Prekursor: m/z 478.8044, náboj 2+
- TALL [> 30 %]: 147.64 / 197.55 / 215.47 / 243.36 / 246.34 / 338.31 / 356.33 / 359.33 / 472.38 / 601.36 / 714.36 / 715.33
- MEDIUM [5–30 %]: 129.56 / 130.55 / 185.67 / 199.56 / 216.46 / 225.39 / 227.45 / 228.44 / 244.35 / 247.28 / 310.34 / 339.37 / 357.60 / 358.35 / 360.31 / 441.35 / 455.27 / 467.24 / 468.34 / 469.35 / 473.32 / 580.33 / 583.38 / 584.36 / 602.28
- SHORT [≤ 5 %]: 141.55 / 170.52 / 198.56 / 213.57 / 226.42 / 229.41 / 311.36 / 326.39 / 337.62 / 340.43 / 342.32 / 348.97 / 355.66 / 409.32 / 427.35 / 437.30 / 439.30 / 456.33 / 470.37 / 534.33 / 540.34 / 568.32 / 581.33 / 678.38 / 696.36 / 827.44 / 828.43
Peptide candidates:
1. ELLELLVK [90%]
Modifications: none
Formula: C45H81N9O13
Monoisotopic mass: 955.5954 Da
Matched intensity: 59%
Observed mass: 955.594 Da
Identified fragments: 246.34 is y2 +VK | 359.33 is y3 +L | 472.38 is y4 +L | 601.36 is y5 +E | 714.36 is y6 +L | 243.36 is b2 +EL | 356.33 is b3 +L | 342.32 is y3-NH3 | 455.27 is y4-NH3 | 583.38 is y5-H2O | 338.31 is b3-H2O | 467.24 is b4-H2O | 580.33 is b5-H2O | 360.31 is y3+i | 456.33 is y4-NH3+i | 468.34 is b4-H2O+i | 473.32 is y4+i | 581.33 is b5-H2O+i | 602.28 is y5+i | 715.33 is y6+i

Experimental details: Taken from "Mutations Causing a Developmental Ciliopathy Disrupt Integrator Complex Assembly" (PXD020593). Species listed for the study: Drosophila melanogaster and Homo sapiens. Proteolysis: trypsin. Tandem mass spectra were obtained on Orbitrap Fusion. MS2 resolution: low (0.5 m/z tolerance).